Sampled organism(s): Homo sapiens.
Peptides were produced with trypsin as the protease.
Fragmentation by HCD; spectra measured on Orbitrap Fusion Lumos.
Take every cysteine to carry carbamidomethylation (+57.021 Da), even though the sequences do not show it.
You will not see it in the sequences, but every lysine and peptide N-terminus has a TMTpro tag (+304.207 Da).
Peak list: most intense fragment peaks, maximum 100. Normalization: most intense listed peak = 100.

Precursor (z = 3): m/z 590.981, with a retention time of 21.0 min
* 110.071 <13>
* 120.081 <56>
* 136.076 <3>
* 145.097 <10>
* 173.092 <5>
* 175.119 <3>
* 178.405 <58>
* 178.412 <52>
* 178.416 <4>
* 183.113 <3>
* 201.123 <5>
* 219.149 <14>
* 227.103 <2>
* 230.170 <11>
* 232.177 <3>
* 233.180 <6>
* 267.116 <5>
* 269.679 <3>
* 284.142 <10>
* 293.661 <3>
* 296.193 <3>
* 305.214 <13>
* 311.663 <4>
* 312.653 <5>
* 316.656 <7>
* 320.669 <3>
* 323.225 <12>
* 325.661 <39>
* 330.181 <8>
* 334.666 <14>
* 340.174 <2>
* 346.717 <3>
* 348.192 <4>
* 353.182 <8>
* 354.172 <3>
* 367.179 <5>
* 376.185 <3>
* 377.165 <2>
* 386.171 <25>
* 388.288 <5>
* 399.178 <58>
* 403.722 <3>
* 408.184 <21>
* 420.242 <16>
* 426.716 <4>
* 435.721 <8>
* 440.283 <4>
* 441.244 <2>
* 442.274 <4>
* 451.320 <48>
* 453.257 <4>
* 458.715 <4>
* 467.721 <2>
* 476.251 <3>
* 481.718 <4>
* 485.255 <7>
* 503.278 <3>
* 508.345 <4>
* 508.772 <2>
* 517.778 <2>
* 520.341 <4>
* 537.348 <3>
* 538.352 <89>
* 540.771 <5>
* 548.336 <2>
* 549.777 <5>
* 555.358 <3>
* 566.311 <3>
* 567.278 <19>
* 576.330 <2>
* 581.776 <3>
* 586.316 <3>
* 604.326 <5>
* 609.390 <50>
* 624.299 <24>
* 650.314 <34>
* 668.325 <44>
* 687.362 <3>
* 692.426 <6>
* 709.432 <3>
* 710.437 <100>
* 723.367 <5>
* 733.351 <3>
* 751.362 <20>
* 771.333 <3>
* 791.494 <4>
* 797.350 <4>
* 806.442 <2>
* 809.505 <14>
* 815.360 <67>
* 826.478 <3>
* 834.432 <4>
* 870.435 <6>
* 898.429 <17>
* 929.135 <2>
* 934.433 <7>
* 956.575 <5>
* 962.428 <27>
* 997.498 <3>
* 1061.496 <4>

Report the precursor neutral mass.
That works out to 1769.921 Da: (m/z − 1.00728) × 3.

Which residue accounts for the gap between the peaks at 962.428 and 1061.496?
Observed difference: 99.068. Matching residue: valine (V). Residue mass: 99.068.

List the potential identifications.
* DM(+15.99)TM(+15.99)FVTASK [0.99]

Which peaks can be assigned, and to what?
710.437 [y(4)], 538.352 [y(2)], 815.360 [b(4)], 120.081 [F immonium], 609.390 [y(3)], 451.320 [y(1)], 668.325 [b(3)], 650.314 [b(3)-H2O], 962.428 [b(5)], 751.362 [b(4)-CH4SO], 567.278 [b(2)], 898.429 [b(5)-CH4SO], 420.242 [b(1)], 809.505 [y(5)], 305.214 [whole tag], 145.097 [int(TA-CO)], 330.181 [int(FVT-H2O)], 934.433 [a(5)], 692.426 [y(4)-H2O], 201.123 [int(VT)], 604.326 [b(3)-CH4SO], 173.092 [int(TA)], 956.575 [y(6)], 797.350 [b(4)-H2O], 348.192 [int(FVT)], 520.341 [y(2)-H2O], 1061.496 [b(6)], 791.494 [y(5)-H2O], 346.717 [y(4)-H2O++], 183.113 [int(VT-H2O)], 503.278 [b(2)-CH4SO], 296.193 [y(3)-H2O++], 997.498 [b(6)-CH4SO], 269.679 [y(2)++]

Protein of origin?
Eukaryotic translation initiation factor 3 subunit I (EIF3I, Q13347), residues 199 to 208.

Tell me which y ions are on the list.
y1, y2, y3, y4, y5 and y6.

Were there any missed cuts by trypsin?
There are none.